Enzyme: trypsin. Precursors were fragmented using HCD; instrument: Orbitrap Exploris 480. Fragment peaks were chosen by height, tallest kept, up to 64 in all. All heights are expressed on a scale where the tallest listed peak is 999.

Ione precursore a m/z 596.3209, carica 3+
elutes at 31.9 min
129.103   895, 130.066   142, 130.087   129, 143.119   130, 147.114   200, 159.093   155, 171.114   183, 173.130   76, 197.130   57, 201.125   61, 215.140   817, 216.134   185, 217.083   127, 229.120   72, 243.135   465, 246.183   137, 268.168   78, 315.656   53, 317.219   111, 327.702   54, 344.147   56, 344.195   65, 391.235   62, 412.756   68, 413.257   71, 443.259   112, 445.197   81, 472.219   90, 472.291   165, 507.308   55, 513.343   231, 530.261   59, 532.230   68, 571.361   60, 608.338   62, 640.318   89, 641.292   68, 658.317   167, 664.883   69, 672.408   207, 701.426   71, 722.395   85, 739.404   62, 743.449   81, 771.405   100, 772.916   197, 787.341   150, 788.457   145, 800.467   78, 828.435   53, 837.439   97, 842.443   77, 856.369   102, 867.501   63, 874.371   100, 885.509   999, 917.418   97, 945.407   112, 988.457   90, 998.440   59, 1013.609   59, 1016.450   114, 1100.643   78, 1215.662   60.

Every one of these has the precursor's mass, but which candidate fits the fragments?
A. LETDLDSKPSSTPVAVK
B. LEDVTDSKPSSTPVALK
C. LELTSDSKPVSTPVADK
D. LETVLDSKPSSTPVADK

A

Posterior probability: 99%
Annotation: 129.103 -> y1-H2O, 130.087 -> y1-NH3, 143.119 -> int VA-CO, 147.114 -> y1, 171.114 -> int VA, 197.130 -> int PV, 201.125 -> int DL-CO, 215.140 -> a2, 216.134 -> int SK, 217.083 -> int TD, 229.120 -> int DL, 243.135 -> b2, 246.183 -> y2, 268.168 -> int PVA, 317.219 -> y3, 344.147 -> int DLD, 443.259 -> y9^2+, 445.197 -> int TDLD, 507.308 -> y10^2+, 513.343 -> y5, 608.338 -> y12^2+, 664.883 -> y13^2+, 701.426 -> y7, 722.395 -> y14^2+, 772.916 -> y15^2+, 788.457 -> y8, 828.435 -> y16-H2O^2+, 837.439 -> y16^2+, 867.501 -> y9-H2O, 885.509 -> y9, 1013.609 -> y10, 1100.643 -> y11, 1215.662 -> y12